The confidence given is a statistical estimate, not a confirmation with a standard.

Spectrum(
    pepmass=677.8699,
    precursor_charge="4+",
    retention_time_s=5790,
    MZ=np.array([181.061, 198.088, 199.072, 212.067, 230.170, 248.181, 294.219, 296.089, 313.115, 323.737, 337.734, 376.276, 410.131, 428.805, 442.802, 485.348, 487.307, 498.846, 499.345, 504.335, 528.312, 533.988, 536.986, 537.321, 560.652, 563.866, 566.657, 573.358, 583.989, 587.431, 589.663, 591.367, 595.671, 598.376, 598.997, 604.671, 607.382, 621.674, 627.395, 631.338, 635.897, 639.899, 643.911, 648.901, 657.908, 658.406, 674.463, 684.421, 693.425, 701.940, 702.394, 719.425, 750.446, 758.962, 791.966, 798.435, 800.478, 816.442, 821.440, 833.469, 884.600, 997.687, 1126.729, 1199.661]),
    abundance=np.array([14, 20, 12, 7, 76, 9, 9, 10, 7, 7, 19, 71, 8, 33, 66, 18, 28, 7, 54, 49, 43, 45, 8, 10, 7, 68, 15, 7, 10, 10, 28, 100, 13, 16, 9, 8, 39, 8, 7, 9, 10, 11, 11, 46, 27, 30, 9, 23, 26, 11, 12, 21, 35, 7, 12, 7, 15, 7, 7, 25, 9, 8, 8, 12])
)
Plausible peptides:
* [+229.1629]-K[+229.1629]SPLIESTANM[+15.9949]DNNQSQK[+229.1629]	99%
Chemical formula: C105[13C]12H197N28[15N]3O39S; Monoisotopic mass: 2707.4419 Da; Precursor error: +3.2 ppm; Share of listed intensity explained: 65%; Cleavages seen: 14 of 17
Ion assignments:
y1: 376.276
y2: 504.335
y3: 591.367
y4: 719.425
y5: 833.469
b1: 587.431
b1 2+: 294.219
b2: 674.463
b2 2+: 337.734
b4: 884.600
b4 2+: 442.802
b5: 997.687
b5 2+: 499.345
b6: 1126.729
b6 2+: 563.866
b7 2+: 607.382
b8 2+: 657.908
b9 2+: 693.425
b10 2+: 750.446
y2-NH3: 487.307
y3-H2O: 573.358
y4-NH3: 702.394
y5-NH3: 816.442
b7-H2O 2+: 598.376
b8-H2O 2+: 648.901
b9-H2O 2+: 684.421
intact tag: 230.170
b8 2+ isotope: 658.406

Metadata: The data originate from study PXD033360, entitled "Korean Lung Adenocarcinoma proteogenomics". Species: Homo sapiens. Digestion protease: trypsin. Peptides were fragmented with HCD and the spectra were recorded on Q Exactive.